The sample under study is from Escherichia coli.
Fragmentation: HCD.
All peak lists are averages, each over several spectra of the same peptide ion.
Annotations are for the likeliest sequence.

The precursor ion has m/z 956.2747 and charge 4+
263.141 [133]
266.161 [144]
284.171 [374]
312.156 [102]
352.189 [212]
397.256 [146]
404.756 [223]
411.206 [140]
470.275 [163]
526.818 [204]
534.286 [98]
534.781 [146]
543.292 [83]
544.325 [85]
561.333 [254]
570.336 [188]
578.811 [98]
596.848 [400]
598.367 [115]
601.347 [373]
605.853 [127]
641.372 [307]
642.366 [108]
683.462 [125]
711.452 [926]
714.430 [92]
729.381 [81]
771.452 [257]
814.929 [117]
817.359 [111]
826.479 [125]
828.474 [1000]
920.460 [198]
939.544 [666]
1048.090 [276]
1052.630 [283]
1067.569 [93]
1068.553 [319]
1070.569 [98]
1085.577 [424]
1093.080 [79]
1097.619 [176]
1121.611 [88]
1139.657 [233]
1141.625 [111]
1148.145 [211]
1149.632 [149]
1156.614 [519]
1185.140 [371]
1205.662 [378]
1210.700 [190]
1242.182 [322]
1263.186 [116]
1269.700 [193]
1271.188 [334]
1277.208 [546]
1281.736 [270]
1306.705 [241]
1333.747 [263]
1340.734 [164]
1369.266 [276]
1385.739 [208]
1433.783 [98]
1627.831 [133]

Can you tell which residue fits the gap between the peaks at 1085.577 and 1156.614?
Difference 71.037, in line with alanine (A) (residue mass 71.037).

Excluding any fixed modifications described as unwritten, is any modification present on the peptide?
The answer is no.

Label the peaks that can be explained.
y2-H2O 266.161 | y2 284.171 | y3 397.256 | b7++ 404.756 | b8++ 470.275 | b9++ 526.818 | y10-H2O++ 534.286 | y10-NH3++ 534.781 | y10++ 543.292 | y4 544.325 | b10-H2O++ 561.333 | b10++ 570.336 | y11++ 578.811 | b11-H2O++ 596.848 | b5 598.367 | y5 601.347 | b11++ 605.853 | b12++ 641.372 | a6 683.462 | b6 711.452 | y6 714.430 | y7 771.452 | b15++ 814.929 | y8 828.474 | b8 939.544 | y20++ 1048.090 | b9 1052.630 | y10-H2O 1067.569 | y10-NH3 1068.553 | y10 1085.577 | b20++ 1093.080 | y21++ 1097.619 | b10 1139.657 | y22++ 1148.145 | b21++ 1149.632 | y11 1156.614 | b22++ 1185.140 | y23++ 1205.662 | b11 1210.700 | y12 1269.700 | y24++ 1271.188 | b24++ 1277.208 | b12 1281.736 | y25++ 1306.705 | b25++ 1333.747 | y13 1340.734 | b26++ 1369.266 | y27++ 1385.739

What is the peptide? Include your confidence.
{"TIRLNIPMLSAAMDTVTEARLAIALAQEGGIGFIHK": "99%"}

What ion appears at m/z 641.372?
Ion b12++ is the peak at m/z 641.372: the first 12 residues (TIRLNIPMLSAA), charge 2+.

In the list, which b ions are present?
b5, b6, b7, b8, b9, b10, b11, b12, b15, b20, b21, b22, b24, b25 and b26.